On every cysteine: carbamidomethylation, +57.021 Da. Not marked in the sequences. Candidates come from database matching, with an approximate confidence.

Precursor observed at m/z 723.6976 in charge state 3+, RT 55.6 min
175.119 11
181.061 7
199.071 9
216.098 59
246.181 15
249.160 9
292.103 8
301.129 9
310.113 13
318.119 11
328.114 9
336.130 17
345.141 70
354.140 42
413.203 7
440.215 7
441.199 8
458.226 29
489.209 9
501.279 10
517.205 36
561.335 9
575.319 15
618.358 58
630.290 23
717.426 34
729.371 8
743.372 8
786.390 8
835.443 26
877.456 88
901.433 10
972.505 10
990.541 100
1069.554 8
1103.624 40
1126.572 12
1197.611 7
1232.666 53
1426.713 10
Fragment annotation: 246.181 -> y2, 575.319 -> y5, 835.443 -> y7, 972.505 -> y8, 1069.554 -> y9, 1126.572 -> y10, 1426.713 -> y14, 354.140 -> b3, 517.205 -> b4, 630.290 -> b5, 743.372 -> b6, 901.433 -> b8, 199.071 -> b2-18, 336.130 -> b3-18, 489.209 -> a4
Peptide: DTHYLLGTAAGPHPYPTMVK
Probability: 99%
Also possible: -
Elemental formula: C99H149N25O28S | Calculated mass: 2168.0725 Da | Error: -0.7 ppm | Matched intensity: 27% | Cleavages seen: 11 of 19 | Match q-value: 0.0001 | Protein match: Tryptophan synthase beta chain (trpB, P56142) | Residues: 181-200 | Taxon: Helicobacter pylori | Order taken from the database: D1-H3, G7-T8, P14-Y15, P16-M18, V19-K20

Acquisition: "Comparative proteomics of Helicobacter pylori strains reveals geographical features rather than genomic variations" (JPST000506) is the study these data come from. Experimental condition: organism: Helicobacter pylori. The protein sample was treated with trypsin for digestion.